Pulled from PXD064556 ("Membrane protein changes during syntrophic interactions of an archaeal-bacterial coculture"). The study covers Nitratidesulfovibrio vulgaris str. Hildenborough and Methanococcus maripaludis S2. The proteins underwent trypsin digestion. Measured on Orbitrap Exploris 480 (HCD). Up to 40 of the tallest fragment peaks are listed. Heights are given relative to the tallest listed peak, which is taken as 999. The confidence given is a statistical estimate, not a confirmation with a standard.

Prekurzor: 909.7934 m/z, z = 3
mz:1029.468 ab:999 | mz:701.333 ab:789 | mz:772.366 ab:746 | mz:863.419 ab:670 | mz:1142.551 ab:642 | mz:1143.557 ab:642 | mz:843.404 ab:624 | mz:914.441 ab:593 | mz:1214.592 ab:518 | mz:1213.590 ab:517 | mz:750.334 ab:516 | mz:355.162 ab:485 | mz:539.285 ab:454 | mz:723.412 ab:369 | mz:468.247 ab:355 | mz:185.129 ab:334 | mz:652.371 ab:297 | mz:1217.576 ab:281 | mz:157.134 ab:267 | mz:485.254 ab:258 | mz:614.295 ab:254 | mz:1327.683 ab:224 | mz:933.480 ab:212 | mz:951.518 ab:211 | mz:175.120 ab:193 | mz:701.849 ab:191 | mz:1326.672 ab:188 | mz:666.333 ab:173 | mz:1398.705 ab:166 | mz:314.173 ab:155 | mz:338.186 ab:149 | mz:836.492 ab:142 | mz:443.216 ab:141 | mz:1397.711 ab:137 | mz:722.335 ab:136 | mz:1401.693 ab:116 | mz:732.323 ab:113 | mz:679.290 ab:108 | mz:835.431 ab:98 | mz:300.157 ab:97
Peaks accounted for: 175.12 = y1 +R | 338.19 = y2 +Y | 485.25 = y3 +F | 614.30 = y4 +E | 701.33 = y5 +S | 772.37 = y6 +A | 843.40 = y7 +A | 914.44 = y8 +A | 1029.47 = y9 +D | 1142.55 = y10 +I | 1213.59 = y11 +A | 1326.67 = y12 +L | 1397.71 = y13 +A | 185.13 = b2 +AI | 314.17 = b3 +E | 443.22 = b4 +E | 750.33 = b7 +SGY | 863.42 = b8 +I | 1217.58 = b12 | 1401.69 = b14 +IA | 732.32 = b7-H2O | 157.13 = a2 | 722.34 = a7 | 300.16 = int(AID) | 355.16 = int(PGAE) | 468.25 = int(PGAEI) | 539.29 = int(PGAEIA) | 1143.56 = y10 13C | 1214.59 = y11 13C | 1327.68 = y12 13C | 1398.71 = y13 13C
Interpretation: AIEESGYIPGAEIALAIDAAASEFYR, probability 0.99
Cleavages seen: 19 of 25
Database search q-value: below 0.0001
Protein's organism: Nitratidesulfovibrio vulgaris
Neutral mass: 2726.358 Da
Order not shown by the fragments: A1-I2, S5-Y7, P9-E12